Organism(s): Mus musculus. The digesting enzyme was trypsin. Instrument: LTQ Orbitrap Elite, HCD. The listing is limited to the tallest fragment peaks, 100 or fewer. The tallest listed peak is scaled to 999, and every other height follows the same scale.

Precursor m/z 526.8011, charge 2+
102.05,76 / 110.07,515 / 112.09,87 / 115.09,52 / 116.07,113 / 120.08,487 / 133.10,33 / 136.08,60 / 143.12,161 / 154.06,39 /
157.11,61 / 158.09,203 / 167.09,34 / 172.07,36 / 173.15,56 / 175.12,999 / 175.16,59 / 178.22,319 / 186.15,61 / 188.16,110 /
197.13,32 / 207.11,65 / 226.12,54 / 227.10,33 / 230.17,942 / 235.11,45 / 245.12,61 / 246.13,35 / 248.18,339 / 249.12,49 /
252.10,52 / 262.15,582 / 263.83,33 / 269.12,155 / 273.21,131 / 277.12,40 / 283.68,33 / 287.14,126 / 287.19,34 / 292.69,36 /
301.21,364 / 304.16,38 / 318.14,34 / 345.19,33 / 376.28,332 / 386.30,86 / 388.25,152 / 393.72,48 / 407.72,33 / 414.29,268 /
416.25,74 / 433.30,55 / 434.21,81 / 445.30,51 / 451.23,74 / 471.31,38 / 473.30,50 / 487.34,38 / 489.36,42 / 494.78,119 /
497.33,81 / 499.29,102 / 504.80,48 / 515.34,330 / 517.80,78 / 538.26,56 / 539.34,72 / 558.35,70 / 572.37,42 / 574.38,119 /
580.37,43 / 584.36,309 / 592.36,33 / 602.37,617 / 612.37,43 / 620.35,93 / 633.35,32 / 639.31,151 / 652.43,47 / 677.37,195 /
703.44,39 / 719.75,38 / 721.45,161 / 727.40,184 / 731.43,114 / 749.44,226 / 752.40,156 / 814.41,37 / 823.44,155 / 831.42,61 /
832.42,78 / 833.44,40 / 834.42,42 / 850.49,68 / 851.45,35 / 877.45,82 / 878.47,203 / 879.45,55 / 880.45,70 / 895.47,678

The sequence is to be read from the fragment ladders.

The precursor ion at m/z 526.8011 carries charge 2+, so its neutral mass is 1051.588 Da.

With water plus a proton (19.018) as the starting point, the y ladder from the C-terminus reads:
y1 175.12: +156.10 = R
y2 304.16: +129.04 = E
y3 451.23: +147.07 = F
y4 538.26: +87.03 = S
y5 639.31: +101.05 = T
y6 752.40: +113.09 = L/I
What remains between the final y ion and the whole peptide (MH+)? 300.19 = A with the terminal +229.16

b series read N-terminus first; origin at a proton (1.007):
b1 301.21: +300.20 = A with the terminal +229.16
b2 414.29: +113.08 = L/I
b3 515.34: +101.05 = T
b4 602.37: +87.03 = S
b5 749.44: +147.07 = F
MH+ - H2O - last b ion: 285.14 = a gap, perhaps E + R, or V + W

The matched peptide is (tmt)-ALTSFER, calculated mass 1051.586 Da. These steps cannot tell L from I.

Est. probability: 0.99
Peak labels: 102.05 = Imm-E, 112.09 = Imm-R-NH3, 120.08 = Imm-F, 157.11 = y1-H2O, 158.09 = y1-NH3, 175.12 = y1, 230.17 = tag ion, 273.21 = a1, 287.14 = y2-NH3, 301.21 = b1, 304.16 = y2, 386.30 = a2, 414.29 = b2, 434.21 = y3-NH3, 451.23 = y3, 487.34 = a3, 497.33 = b3-H2O, 515.34 = b3, 517.80 = precursor-H2O++, 538.26 = y4, 574.38 = a4, 584.36 = b4-H2O, 602.37 = b4, 639.31 = y5, 721.45 = a5, 731.43 = b5-H2O, 749.44 = b5, 752.40 = y6